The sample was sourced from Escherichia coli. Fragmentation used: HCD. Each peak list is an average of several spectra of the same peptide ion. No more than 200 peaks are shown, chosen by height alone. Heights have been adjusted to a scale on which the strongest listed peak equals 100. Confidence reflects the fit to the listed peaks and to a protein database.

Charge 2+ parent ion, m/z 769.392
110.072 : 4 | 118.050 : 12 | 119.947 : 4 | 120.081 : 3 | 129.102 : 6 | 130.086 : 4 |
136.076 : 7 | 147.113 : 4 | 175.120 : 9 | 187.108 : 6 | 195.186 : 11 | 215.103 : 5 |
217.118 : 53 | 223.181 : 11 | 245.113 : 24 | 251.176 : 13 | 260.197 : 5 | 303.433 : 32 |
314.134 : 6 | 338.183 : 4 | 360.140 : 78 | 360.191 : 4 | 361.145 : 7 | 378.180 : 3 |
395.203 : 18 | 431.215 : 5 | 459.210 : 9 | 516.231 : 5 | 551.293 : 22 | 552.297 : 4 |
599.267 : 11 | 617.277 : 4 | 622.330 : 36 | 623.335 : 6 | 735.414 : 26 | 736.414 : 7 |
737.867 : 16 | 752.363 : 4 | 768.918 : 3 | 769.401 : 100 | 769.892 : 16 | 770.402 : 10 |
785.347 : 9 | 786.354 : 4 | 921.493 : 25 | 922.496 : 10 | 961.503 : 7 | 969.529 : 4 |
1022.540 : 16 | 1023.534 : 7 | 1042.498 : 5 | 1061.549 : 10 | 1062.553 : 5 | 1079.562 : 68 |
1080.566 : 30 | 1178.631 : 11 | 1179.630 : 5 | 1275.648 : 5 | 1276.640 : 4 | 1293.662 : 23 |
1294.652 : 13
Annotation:
m/z 175.120: y1
m/z 338.183: y2
m/z 622.330: y5
m/z 735.414: y6
m/z 921.493: y7
m/z 1079.562: y9
m/z 1178.631: y10
m/z 360.140: b3
m/z 459.210: b4
m/z 617.277: b6
m/z 1061.549: y9-H2O
m/z 599.267: b6-H2O
m/z 785.347: b7-H2O
m/z 431.215: a4
m/z 136.076: imm(Y)
m/z 361.145: b3 13C
m/z 623.335: y5 13C
m/z 736.414: y6 13C
m/z 786.354: b7-H2O 13C
m/z 922.496: y7 13C
m/z 1062.553: y9-H2O 13C
m/z 1080.566: y9 13C
m/z 1179.630: y10 13C
ID: TEEVASWLGARYR
Certainty: 0.99
Mods: none | Calculated monoisotopic mass: 1536.7685 Da | Matched intensity: 44% | Bond coverage: 7 of 12 | Order taken from the database: T1-E3, A5-S6, G9-R11